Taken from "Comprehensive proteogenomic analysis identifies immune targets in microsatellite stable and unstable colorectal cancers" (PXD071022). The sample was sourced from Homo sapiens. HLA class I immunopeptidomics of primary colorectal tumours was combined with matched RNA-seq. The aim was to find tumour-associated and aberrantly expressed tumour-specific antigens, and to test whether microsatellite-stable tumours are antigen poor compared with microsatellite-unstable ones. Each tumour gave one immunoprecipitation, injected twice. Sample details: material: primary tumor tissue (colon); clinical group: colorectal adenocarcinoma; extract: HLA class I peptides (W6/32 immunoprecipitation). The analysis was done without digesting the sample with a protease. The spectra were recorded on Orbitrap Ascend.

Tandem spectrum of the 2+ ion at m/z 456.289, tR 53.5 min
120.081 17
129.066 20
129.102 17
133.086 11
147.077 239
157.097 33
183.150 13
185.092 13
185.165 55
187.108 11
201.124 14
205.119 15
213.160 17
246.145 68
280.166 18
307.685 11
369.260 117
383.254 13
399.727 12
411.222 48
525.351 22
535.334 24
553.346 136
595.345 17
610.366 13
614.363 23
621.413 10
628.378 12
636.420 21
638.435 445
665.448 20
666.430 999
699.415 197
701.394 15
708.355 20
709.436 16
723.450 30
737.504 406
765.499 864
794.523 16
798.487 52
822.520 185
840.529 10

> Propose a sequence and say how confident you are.
  IVRPSIVGA (almost certain)

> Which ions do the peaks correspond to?
129.066	y2-H2O
129.102	internal-VG-CO
147.077	y2
157.097	internal-VG
185.092	internal-PS
185.165	a2
201.124	internal-SI
213.160	b2
246.145	y3
369.260	b3
383.254	b7 2+
525.351	a5
535.334	b5-H2O
553.346	b5
638.435	a6
666.430	b6
699.415	y7
737.504	a7
765.499	b7
794.523	a8
798.487	y8
822.520	b8

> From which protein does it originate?
Fatty acyl-CoA reductase 1 (FAR1, Q8WVX9), residues 226 to 234.

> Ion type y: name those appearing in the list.
y2, y3, y7 and y8.